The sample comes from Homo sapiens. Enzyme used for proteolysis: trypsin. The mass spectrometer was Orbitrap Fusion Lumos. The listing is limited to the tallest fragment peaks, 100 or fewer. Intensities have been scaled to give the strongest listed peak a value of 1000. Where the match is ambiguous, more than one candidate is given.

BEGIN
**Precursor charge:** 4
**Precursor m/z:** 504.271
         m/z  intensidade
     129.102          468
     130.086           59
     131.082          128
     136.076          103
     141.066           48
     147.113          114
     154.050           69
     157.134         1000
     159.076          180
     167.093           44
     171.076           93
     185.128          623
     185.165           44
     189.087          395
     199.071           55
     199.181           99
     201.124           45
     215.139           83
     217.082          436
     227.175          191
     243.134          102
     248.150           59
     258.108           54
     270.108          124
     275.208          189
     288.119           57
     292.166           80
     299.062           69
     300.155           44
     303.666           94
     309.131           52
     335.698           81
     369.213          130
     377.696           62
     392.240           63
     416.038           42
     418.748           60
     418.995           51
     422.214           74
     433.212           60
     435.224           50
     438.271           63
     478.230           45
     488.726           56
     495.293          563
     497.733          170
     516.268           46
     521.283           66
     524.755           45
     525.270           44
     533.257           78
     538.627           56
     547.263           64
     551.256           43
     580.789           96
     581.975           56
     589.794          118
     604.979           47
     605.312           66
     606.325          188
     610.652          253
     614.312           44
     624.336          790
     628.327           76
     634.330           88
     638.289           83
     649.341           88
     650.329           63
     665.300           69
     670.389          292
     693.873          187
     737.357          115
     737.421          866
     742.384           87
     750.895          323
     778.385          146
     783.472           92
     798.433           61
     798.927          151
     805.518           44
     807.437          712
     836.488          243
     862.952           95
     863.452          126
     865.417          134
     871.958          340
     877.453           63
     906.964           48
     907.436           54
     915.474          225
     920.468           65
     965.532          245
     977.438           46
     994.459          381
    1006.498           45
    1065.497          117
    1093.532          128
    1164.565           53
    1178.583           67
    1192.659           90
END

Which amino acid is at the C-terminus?
It is lysine (K).

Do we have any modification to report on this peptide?
Yes, the peptide is modified: carbamidomethylation on H7.

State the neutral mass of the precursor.
Multiplying (m/z − 1.00728) by 4 gives a neutral mass of 2013.055 Da.

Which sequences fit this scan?
1. LASELNH(+57.02)VQEVLEGYKK: 90%

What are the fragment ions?
a2+ at 157.134, y6+ at 737.421, y5+ at 624.336, y13++ at 807.437, b2+ at 185.128, y4+ at 495.293, y1-H2O+ at 129.102, int(SE) at 217.082, int(SE-CO) at 189.087, y14++ at 871.958, y12++ at 750.895, y15+++ at 610.652, y8+ at 965.532, y7+ at 836.488, y15++ at 915.474, y2+ at 275.208, y5-H2O+ at 606.325, y11++ at 693.873, int(AS) at 159.076, y13-NH3++ at 798.927, y6++ at 369.213, int(AS-CO) at 131.082, y14-NH3++ at 863.452, int(ASE-H2O) at 270.108, b10++ at 589.794, y1+ at 147.113, Y immonium at 136.076, int(EL) at 243.134, b10-H2O++ at 580.789, y14-H2O++ at 862.952, y5-H2O++ at 303.666, y10+ at 1192.659, y16+++ at 634.330, y12-NH3++ at 742.384, int(EL-CO) at 215.139, int(YK) at 292.166, b6+ at 628.327, int(LNH(+57.02)) at 422.214, b10+ at 1178.583, int(LNH(+57.02)V) at 521.283, y3+ at 438.271, y13-H2O++ at 798.433, y7++ at 418.748, y1-NH3+ at 130.086, y4++ at 248.150, int(ASE) at 288.119, y13+++ at 538.627, int(SE-H2O) at 199.071, int(QE) at 258.108, int(NH(+57.02)) at 309.131, y15-NH3++ at 906.964, int(AS-H2O) at 141.066, b9-H2O++ at 516.268, int(EGYK) at 478.230, int(LEG) at 300.155, b9++ at 525.270, int(ELNH(+57.02)) at 551.256

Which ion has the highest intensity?
The ion a2+ accounts for m/z 157.134: the first 2 residues (LA), charge 1+, minus CO.